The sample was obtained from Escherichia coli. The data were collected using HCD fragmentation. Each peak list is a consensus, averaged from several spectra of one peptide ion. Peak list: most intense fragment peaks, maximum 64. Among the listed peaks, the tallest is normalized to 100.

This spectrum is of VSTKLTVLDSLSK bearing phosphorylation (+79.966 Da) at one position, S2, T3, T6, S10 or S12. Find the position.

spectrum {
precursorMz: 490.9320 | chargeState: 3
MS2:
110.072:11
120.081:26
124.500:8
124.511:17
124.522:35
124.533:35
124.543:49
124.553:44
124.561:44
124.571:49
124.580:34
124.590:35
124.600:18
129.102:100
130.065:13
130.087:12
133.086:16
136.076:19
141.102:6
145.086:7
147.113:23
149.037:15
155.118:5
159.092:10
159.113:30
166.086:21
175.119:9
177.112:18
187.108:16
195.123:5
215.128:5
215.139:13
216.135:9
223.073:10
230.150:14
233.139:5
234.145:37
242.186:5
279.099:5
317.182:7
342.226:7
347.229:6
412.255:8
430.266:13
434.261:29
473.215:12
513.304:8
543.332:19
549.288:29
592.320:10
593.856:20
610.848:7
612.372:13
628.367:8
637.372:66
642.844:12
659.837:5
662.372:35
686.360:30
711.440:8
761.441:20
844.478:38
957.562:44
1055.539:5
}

Site assignment: T6 (VSTKLT(+79.97)VLDSLSK). ion(s): y10++ at 592.320 and y9+ at 1055.539 | fits: T6 | does not fit: T3. b2+ at 187.108, y10++ at 592.320 and y11++ at 642.844 will fit T6 but will not fit S2. The ions y4+ at 434.261, y5+ at 549.288 and y6+ at 662.372 fit T6 and not S10.

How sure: 99%
Ion assignments: 129.102 [y1-H2O+]; 130.087 [y1-NH3+]; 147.113 [y1+]; 159.113 [a2+]; 187.108 [b2+]; 216.135 [y2-H2O+]; 234.145 [y2+]; 317.182 [internal STK]; 347.229 [y3+]; 430.266 [internal STKL]; 434.261 [y4+]; 543.332 [y10-H3PO4++]; 549.288 [y5+]; 592.320 [y10++]; 593.856 [y11-H3PO4++]; 612.372 [b6-H3PO4+]; 637.372 [y12-H3PO4++]; 642.844 [y11++]; 662.372 [y6+]; 686.360 [y12++]; 711.440 [b7-H3PO4+]; 761.441 [y7+]; 844.478 [y8-H3PO4+]; 957.562 [y9-H3PO4+]; 1055.539 [y9+]